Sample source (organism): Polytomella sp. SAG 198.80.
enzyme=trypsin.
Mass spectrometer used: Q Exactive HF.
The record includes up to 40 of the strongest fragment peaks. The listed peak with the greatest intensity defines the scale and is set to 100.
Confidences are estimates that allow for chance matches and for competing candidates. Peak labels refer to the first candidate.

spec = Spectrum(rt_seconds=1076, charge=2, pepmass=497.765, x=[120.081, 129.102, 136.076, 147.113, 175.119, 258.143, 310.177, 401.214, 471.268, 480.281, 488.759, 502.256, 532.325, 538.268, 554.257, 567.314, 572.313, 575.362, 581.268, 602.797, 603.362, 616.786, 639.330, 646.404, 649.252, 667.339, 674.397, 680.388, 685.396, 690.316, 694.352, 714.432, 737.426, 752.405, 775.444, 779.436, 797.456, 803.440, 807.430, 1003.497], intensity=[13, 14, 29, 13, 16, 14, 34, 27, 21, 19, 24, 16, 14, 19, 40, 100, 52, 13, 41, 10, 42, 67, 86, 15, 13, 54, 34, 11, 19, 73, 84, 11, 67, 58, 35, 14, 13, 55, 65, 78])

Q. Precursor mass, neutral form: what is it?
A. The neutral mass is 993.515 Da, from (m/z − 1.00728) × 2.

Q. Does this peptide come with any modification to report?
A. The answer is no.

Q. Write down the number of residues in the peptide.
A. The peptide has 9 residues.

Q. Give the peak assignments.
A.
| m/z | ion |
|---|---|
| 129.10 | y1-H2O |
| 136.08 | immonium Y |
| 147.11 | y1 |
| 258.14 | int. GLS |
| 310.18 | y2 |
| 480.28 | y4 |
| 488.76 | parent-H2O++ |
| 554.26 | b6-H2O |
| 567.31 | y5 |
| 667.34 | b7-H2O |
| 680.39 | y6 |
| 737.43 | y7 |

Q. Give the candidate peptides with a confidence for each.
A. QEGLSGLYK
ID confidence: 0.99
Further peaks fit a co-eluting peptide: RVIYAAELTAQPR, charge 3, m/z 496.62; its peaks: y1 175.12, y4 471.27, b4 532.33, y5 572.31, b5 603.36, b6 674.40, y6 685.40, b7 803.44